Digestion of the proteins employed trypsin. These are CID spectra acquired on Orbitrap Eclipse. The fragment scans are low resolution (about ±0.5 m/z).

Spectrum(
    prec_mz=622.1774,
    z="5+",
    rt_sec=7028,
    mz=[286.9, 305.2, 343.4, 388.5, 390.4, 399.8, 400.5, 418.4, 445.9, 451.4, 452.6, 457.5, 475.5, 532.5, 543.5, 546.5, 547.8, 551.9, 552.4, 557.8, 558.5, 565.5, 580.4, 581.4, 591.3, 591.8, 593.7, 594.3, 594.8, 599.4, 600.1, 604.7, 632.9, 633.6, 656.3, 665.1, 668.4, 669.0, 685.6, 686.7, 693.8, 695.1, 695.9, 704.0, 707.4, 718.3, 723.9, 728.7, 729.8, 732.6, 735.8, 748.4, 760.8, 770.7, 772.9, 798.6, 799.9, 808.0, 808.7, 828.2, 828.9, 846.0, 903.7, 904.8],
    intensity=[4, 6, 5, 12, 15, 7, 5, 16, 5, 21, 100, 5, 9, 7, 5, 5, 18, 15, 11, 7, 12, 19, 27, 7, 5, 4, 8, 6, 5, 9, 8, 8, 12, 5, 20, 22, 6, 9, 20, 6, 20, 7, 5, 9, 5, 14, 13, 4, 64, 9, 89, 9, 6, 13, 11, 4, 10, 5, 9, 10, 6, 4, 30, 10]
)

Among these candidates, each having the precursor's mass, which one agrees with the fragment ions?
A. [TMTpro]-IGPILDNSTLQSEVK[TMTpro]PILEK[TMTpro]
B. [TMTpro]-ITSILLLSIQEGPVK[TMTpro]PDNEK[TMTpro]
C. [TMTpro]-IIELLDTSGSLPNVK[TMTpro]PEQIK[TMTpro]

A, which is [TMTpro]-IGPILDNSTLQSEVK[TMTpro]PILEK[TMTpro]. The number of matched b and y ions is 18 for A, 3 for B and 4 for C.

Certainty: 0.99
Fragment annotation: 390.4: a1 | 418.4: b1 | 451.4: y1 | 452.6: y5^2+ | 475.5: b2 | 580.4: y2 | 581.4: y2 M+1 | 665.1: b10^2+ | 685.6: b4 | 686.7: b4 M+1 | 718.3: y7^2+ | 770.7: y15^3+ or a5 | 798.6: b5 | 828.2: b13-H2O^2+ | 903.7: y5 | 904.8: y5 M+1